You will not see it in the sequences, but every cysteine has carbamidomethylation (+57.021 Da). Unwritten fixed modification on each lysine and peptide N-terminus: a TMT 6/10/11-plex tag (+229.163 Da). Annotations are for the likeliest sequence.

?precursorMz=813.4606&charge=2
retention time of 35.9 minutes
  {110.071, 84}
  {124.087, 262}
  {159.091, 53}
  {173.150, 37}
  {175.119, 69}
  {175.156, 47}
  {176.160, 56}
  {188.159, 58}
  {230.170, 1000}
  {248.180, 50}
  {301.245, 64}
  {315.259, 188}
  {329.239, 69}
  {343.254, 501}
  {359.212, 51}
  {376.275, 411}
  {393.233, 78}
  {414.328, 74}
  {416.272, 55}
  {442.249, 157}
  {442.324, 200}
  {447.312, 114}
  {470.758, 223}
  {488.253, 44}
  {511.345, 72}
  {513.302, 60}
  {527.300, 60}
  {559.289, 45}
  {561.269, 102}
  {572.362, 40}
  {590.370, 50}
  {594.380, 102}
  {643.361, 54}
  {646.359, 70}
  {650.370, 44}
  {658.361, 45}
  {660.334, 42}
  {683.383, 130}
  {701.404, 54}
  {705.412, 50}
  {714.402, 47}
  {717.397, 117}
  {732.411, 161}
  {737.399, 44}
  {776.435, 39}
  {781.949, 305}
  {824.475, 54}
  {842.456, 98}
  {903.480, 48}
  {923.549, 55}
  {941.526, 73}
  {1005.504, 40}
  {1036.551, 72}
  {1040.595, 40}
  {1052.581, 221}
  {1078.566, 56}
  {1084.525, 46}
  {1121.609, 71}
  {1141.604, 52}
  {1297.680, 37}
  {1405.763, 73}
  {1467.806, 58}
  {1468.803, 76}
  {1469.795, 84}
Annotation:
ion	m/z
y1	376.28
y3	590.37
y5	776.44
y10	1297.68
b1	329.24
b2	416.27
b4	650.37
b5	737.40
b8	1036.55
y3-H2O	572.36
a1	301.25
intact tag	230.17
Potential peptides:
1) VSYASLADVDK	90%
Mods: only the fixed ones
Chemical formula: C67[13C]8H122N14[15N]2O23
Theoretical neutral mass: 1624.9078 Da
Protein match: Mitochondrial 10-formyltetrahydrofolate dehydrogenase (ALDH1L2, Q3SY69)
Position in protein: 474-484
Taxon: Homo sapiens
Measured neutral mass: 1624.907 Da
Order taken from the database: Y3-A4, A7-D8, V9-D10

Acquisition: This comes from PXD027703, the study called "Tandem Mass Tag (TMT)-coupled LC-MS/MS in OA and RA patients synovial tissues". The sample originates from Homo sapiens. Cleavage enzyme: trypsin. The spectra come from Q Exactive, and fragmentation was by HCD.